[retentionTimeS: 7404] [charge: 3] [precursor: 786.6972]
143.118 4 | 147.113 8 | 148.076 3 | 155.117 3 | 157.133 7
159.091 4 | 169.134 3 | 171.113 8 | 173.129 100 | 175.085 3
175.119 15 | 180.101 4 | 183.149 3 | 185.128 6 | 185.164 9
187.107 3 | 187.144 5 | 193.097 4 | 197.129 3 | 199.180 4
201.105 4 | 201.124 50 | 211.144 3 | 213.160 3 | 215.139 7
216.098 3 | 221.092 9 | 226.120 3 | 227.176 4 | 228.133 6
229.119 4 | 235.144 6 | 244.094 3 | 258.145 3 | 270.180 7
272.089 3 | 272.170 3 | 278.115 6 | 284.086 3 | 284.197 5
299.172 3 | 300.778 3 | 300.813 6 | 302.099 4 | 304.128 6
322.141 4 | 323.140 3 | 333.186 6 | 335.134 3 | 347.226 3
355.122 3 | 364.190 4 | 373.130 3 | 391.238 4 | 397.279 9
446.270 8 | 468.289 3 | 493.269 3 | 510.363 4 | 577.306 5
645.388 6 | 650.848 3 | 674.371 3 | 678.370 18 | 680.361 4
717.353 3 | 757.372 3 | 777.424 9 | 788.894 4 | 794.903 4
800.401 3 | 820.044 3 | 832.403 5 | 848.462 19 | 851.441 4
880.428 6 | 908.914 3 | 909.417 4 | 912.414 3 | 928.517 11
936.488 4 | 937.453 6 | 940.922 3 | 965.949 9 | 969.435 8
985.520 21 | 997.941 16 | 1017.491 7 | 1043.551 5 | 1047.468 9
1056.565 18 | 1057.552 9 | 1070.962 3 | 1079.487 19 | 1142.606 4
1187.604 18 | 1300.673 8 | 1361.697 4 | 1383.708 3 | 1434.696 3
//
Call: TVYGGGC[+57.0215]SEM[+15.9949]LMAHAVTMLASR (0.99)
Chemical formula: C97H160N28O32S4 | Theoretical neutral mass: 2357.0636 Da | Taxon: Rattus norvegicus | Neutral mass: 2357.070 Da | Stretches of unproven order: T1-V2, E9-M10, A20-S21
Peak labels:
int. AV-28 143.118
int. LA-28 157.133
int. AV 171.113
a2 173.129
y1 175.119
int. LA 185.128
int. YG-28 193.097
b2 201.124
int. YG 221.092
int. YGG 278.115
y3 333.186
int. YGGG 335.134
b3 364.190
y4 446.270
y9^2+ 493.269
y5 577.306
y12^2+ 650.848
y6 678.370
y7 777.424
y14^2+ 788.894
y15-64^2+ 800.401
y15^2+ 832.403
y8 848.462
y16^2+ 912.414
y17^2+ 940.922
y19-64^2+ 965.949
y18^2+ 969.435
y9 985.520
y19^2+ 997.941
y10 1056.565
y20-17^2+ 1070.962
y20^2+ 1079.487
y11 1187.604
y12 1300.673

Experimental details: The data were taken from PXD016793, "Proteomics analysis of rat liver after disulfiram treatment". The biological source of the sample is Rattus norvegicus. Conditions of this sample: strain: Sprague-Dawley; material: liver; treatment: none (standard diet alone); dose: 0 mg/kg body weight; medium: standard diet; time: 12 weeks. The enzyme used for digestion was trypsin. For these measurements the instrument was Q Exactive and fragmentation was done by HCD.